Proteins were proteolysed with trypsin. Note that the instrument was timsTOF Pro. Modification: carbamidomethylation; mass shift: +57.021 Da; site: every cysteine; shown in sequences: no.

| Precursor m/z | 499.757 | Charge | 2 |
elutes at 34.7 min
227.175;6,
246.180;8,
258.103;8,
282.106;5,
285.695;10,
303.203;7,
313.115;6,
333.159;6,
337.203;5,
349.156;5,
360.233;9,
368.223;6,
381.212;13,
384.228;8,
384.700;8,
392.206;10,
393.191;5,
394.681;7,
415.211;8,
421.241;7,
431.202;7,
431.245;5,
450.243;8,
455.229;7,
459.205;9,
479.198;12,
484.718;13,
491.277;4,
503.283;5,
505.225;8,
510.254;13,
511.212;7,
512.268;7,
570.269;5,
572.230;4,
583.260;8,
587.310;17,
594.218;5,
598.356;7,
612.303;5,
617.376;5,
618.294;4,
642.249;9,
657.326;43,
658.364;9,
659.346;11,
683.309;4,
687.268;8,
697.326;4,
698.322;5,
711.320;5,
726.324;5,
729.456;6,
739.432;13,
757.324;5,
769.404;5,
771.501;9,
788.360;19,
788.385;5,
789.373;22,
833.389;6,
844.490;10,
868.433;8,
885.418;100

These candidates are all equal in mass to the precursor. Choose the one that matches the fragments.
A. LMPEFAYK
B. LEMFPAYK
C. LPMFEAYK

Answer: C
How many b and y ions does each candidate match? 4 for A, 3 for B and 7 for C.

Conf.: almost certain
Assignments:
y3	381.212
y6²⁺	394.681
internal-MFEA	479.198
y4	510.254
b5	618.294
y5	657.326
y6	788.360
y7	885.418